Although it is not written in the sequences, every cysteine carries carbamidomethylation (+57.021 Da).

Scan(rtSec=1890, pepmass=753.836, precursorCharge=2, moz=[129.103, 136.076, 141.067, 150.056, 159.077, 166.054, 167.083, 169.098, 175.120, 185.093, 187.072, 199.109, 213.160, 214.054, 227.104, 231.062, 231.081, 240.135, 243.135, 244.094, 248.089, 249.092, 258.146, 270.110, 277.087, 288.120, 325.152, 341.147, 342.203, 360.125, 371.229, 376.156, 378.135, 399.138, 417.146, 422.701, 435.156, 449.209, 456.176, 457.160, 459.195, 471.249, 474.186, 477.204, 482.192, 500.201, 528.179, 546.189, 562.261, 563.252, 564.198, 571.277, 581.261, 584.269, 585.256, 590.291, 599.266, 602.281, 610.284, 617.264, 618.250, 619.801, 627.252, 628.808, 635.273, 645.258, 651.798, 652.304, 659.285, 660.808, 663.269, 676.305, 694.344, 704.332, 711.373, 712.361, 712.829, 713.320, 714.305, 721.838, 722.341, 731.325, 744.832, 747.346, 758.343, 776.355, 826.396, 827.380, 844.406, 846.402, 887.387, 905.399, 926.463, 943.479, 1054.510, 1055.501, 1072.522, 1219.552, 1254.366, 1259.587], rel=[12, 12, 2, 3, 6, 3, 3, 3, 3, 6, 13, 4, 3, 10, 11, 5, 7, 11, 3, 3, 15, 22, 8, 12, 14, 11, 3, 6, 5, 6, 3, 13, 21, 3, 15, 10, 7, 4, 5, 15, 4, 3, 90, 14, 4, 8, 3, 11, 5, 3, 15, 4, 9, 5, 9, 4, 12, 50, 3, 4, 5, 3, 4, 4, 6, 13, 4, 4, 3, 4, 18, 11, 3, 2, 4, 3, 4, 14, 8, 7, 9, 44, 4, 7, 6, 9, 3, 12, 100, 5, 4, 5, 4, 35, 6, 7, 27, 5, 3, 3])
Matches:
1. GETM[Oxidation]EVIEKPEND, confident
Mods: oxidation on M4 | Elemental formula: C61H99N15O27S | Calculated monoisotopic mass: 1505.6556 Da | Matched intensity: 81% | Bond coverage: 9 of 12 | Protein match: Cytoplasmic protein NCK2 (NCK2, O43639) | Measured neutral mass: 1505.657 Da
Peak identities:
m/z 159.077: a2+
m/z 187.072: b2+
m/z 199.109: internal-PE-CO
m/z 213.160: internal-VI
m/z 227.104: internal-PE
m/z 231.062: y2-NH3+
m/z 231.081: internal-TM[Oxidation]-H2O
m/z 240.135: internal-EK-H2O
m/z 243.135: internal-IE
m/z 244.094: internal-EN
m/z 248.089: y2+
m/z 249.092: internal-TM[Oxidation]
m/z 258.146: internal-EK
m/z 270.110: b3-H2O+
m/z 277.087: internal-M[Oxidation]E
m/z 288.120: b3+
m/z 341.147: internal-PEN
m/z 342.203: internal-EVI
m/z 360.125: internal-ETM[Oxidation]-H2O
m/z 371.229: internal-IEK
m/z 376.156: internal-M[Oxidation]EV
m/z 378.135: internal-ETM[Oxidation]
m/z 417.146: b4-H2O+
m/z 435.156: b4+
m/z 456.176: y4-H2O+
m/z 457.160: y4-NH3+
m/z 471.249: internal-EVIE
m/z 474.186: y4+
m/z 477.204: internal-TM[Oxidation]EV
m/z 500.201: b5-CH4SO+
m/z 546.189: b5-H2O+
m/z 564.198: b5+
m/z 584.269: y5-H2O+
m/z 585.256: y5-NH3+
m/z 599.266: b6-CH4SO+
m/z 602.281: y5+
m/z 610.284: y10++
m/z 628.808: y11-CH4SO++
m/z 635.273: a6+
m/z 645.258: b6-H2O+
m/z 651.798: y11-H2O++
m/z 652.304: y11-H2O++ 13C
m/z 660.808: y11++
m/z 663.269: b6+
m/z 713.320: y6-H2O+
m/z 721.838: precursor-CH4SO++
m/z 722.341: precursor-CH4SO++ 13C
m/z 731.325: y6+
m/z 744.832: precursor-H2O++
m/z 758.343: b7-H2O+
m/z 776.355: b7+
m/z 826.396: y7-H2O+
m/z 827.380: y7-NH3+
m/z 844.406: y7+
m/z 887.387: b8-H2O+
m/z 905.399: b8+
m/z 943.479: y8+
m/z 1054.510: y9-H2O+
m/z 1055.501: y9-NH3+
m/z 1072.522: y9+
m/z 1219.552: y10+
m/z 1259.587: b11+

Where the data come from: Sample source (organism): Homo sapiens. The technique used to fragment the peptides was HCD.